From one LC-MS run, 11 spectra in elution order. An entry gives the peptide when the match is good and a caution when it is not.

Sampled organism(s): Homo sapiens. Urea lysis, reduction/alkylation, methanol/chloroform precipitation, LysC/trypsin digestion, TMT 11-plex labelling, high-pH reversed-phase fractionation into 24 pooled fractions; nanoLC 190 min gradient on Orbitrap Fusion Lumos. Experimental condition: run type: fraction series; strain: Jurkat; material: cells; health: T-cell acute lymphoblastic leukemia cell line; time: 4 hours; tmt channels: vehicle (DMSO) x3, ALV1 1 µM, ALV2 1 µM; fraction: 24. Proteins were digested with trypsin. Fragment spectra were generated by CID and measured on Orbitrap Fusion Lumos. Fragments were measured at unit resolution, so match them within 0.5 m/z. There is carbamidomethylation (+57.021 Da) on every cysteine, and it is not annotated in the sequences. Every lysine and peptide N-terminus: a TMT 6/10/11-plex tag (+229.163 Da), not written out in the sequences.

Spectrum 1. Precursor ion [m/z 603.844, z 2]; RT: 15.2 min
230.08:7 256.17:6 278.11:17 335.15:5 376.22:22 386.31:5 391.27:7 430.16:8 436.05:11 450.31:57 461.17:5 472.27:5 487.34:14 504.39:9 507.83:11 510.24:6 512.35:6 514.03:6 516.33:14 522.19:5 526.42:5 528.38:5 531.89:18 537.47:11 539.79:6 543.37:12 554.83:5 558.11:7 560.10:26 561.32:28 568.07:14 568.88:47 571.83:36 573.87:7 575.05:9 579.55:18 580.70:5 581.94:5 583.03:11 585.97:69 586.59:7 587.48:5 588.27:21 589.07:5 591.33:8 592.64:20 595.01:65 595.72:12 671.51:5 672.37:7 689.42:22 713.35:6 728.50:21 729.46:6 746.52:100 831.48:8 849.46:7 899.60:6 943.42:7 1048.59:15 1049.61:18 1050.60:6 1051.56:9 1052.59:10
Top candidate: no confident match
Precursor neutral mass: 1205.673 Da

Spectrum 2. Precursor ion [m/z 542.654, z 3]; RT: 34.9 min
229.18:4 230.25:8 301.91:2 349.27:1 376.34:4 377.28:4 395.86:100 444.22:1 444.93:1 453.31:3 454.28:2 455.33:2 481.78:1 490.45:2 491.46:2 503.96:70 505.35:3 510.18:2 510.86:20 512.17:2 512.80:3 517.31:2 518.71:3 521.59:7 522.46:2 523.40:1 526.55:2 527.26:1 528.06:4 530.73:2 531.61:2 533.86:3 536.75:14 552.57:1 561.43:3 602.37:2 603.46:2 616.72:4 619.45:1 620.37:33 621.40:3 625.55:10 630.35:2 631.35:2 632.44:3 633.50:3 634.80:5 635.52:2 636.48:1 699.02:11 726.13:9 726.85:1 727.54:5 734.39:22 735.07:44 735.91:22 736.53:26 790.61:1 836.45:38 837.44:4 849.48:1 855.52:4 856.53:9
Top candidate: unidentified
Precursor neutral mass: 1624.940 Da

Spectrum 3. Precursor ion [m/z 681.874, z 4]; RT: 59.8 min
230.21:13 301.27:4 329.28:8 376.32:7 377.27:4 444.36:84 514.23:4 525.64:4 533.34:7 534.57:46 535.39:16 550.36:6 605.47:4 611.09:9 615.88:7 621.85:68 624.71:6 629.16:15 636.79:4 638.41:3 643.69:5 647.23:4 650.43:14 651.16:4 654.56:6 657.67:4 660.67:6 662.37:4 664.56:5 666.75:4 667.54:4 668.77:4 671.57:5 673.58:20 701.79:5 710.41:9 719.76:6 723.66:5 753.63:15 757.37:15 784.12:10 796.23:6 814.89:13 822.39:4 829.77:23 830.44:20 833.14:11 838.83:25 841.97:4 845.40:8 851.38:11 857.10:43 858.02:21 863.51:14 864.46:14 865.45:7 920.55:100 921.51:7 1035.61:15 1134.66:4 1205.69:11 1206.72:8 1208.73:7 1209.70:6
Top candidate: no reliable match
Precursor neutral mass: 2723.467 Da

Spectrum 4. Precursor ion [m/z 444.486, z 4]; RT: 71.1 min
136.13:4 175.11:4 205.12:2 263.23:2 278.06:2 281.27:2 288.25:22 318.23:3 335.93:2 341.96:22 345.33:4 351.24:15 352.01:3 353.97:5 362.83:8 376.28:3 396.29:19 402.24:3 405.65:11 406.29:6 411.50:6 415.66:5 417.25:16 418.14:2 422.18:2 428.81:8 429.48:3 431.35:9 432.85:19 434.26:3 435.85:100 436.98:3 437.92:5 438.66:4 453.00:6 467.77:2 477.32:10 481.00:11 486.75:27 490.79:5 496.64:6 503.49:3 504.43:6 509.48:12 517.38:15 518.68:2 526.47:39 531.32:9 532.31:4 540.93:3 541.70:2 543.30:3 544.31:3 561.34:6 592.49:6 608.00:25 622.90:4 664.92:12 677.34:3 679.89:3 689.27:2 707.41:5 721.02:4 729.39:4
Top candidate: no reliable match
Precursor neutral mass: 1773.915 Da

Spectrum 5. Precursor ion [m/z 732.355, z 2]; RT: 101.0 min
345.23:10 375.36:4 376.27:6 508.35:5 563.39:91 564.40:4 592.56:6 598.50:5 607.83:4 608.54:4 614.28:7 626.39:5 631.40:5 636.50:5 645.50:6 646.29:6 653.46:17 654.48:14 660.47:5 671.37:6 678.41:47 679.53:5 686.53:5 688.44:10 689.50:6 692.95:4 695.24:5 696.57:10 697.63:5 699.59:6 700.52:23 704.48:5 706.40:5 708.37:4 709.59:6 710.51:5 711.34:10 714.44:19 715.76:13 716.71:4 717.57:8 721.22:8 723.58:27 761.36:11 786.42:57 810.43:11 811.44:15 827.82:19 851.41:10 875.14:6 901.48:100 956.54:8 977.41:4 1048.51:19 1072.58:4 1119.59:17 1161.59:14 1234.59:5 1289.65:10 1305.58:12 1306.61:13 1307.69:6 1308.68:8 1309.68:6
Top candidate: DYYDDFLQR - 98%
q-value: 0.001
Precursor neutral mass: 1462.695 Da
Order taken from the database: none
Annotation:
m/z 345.23: b1
m/z 508.35: b2
m/z 563.39: y4
m/z 564.40: y4 13C
m/z 653.46: b3-H2O
m/z 660.47: y5-H2O
m/z 671.37: b3
m/z 678.41: y5
m/z 679.53: y5 13C
m/z 723.58: p-H2O^2+
m/z 786.42: b4
m/z 901.48: b5
m/z 956.54: y7
m/z 1048.51: b6
m/z 1119.59: y8
m/z 1161.59: b7
m/z 1289.65: b8

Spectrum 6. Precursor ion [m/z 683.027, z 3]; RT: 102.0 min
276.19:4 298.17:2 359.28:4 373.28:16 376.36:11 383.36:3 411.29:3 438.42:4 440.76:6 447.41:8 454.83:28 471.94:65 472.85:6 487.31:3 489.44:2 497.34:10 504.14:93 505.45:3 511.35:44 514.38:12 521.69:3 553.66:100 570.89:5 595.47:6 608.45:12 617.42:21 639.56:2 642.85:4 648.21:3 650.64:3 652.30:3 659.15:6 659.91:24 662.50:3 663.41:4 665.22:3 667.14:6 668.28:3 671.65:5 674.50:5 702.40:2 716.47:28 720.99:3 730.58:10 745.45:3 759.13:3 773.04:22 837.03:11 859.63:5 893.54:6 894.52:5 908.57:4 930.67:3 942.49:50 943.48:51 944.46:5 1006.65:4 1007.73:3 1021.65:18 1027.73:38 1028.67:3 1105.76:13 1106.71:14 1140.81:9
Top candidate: YLTASQLVPPDNQDTR - 45% / other - 55%
Precursor neutral mass: 2046.059 Da
Annotation:
m/z 276.19: y2
m/z 373.28: y3-H2O
m/z 447.41: b6^2+
m/z 471.94: y8^2+
m/z 504.14: b7^2+
m/z 553.66: b8^2+
m/z 720.99: y13^2+
m/z 893.54: b6
m/z 942.49: y8
m/z 1006.65: b7
m/z 1007.73: b7 13C
m/z 1105.76: b8

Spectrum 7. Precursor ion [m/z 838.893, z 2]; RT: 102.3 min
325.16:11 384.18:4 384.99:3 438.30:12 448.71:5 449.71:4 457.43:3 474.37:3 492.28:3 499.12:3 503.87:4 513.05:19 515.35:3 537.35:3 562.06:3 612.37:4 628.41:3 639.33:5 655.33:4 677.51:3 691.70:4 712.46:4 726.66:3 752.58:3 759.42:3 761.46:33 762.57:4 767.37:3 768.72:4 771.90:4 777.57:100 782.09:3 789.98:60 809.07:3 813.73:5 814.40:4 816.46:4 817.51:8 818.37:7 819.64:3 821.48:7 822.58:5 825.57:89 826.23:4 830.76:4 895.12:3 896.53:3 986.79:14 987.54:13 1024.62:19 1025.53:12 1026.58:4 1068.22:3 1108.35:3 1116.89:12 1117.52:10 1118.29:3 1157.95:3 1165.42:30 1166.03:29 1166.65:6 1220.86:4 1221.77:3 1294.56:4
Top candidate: not identified
Precursor neutral mass: 1675.771 Da

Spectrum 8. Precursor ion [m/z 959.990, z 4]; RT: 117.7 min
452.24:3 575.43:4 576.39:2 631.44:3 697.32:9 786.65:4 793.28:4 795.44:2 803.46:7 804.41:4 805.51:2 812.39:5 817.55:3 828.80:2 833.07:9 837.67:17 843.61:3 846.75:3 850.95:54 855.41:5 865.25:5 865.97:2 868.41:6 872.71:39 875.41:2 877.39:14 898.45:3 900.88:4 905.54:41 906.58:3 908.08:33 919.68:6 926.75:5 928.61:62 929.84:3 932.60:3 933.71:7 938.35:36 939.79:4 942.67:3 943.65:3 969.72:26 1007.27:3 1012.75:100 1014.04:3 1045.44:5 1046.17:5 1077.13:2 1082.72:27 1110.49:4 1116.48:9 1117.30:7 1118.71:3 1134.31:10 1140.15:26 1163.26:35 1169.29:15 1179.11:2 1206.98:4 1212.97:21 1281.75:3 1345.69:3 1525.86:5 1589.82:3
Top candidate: unidentified
Precursor neutral mass: 3835.931 Da

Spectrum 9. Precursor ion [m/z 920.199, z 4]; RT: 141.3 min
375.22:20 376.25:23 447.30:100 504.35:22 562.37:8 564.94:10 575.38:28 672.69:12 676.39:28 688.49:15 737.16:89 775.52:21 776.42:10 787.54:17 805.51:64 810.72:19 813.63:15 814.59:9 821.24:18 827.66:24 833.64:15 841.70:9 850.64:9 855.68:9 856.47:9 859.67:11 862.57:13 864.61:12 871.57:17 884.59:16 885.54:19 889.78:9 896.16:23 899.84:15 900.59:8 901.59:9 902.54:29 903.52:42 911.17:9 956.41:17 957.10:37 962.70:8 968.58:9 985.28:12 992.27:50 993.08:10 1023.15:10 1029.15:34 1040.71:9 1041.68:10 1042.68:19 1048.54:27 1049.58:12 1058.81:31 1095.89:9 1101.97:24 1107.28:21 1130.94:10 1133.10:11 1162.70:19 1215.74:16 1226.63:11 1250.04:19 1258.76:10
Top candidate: not identified
Precursor neutral mass: 3676.767 Da

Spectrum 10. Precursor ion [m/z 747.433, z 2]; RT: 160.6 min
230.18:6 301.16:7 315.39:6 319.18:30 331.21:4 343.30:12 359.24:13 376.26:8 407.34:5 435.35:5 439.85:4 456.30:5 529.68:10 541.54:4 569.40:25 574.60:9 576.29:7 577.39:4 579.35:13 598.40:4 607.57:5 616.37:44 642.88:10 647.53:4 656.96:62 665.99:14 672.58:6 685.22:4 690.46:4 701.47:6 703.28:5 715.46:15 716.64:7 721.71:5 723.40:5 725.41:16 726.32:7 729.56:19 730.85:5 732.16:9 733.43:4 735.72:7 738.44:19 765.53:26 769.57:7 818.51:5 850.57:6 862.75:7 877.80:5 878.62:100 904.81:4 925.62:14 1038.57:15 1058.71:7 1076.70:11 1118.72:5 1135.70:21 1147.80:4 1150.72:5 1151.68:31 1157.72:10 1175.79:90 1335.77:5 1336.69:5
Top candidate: unknown
Precursor neutral mass: 1492.851 Da

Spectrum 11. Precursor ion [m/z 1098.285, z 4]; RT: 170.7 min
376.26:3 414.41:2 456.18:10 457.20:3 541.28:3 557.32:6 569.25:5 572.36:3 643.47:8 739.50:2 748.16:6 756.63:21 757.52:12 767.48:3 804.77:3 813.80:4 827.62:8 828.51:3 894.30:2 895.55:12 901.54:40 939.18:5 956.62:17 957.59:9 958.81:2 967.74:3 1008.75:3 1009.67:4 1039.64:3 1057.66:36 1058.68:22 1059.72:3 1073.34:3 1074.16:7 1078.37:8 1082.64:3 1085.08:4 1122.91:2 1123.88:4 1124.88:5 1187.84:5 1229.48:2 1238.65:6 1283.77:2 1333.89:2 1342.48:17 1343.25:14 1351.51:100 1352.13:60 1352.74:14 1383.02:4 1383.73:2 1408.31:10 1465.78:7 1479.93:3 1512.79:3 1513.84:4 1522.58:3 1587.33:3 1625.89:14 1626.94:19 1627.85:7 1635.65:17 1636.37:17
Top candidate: LTQAIAETPENDIPETEVEDDEGWM(+15.99)SHVLQFEDK - 90%
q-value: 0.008
Precursor neutral mass: 4389.111 Da
Order taken from the database: L1-Q3, P9-E10, N11-D12, P14-V28, F31-D33
Annotation:
m/z 376.26: y1
m/z 572.36: b3
m/z 643.47: b4
m/z 739.50: b5-NH3
m/z 756.63: b5
m/z 757.52: b5 13C
m/z 767.48: y4
m/z 827.62: b6
m/z 828.51: b6 13C
m/z 895.55: y5
m/z 956.62: b7
m/z 957.59: b7 13C
m/z 1008.75: y6
m/z 1039.64: b8-H2O
m/z 1057.66: b8
m/z 1058.68: b8 13C
m/z 1283.77: b10
m/z 1512.79: b12
m/z 1625.89: b13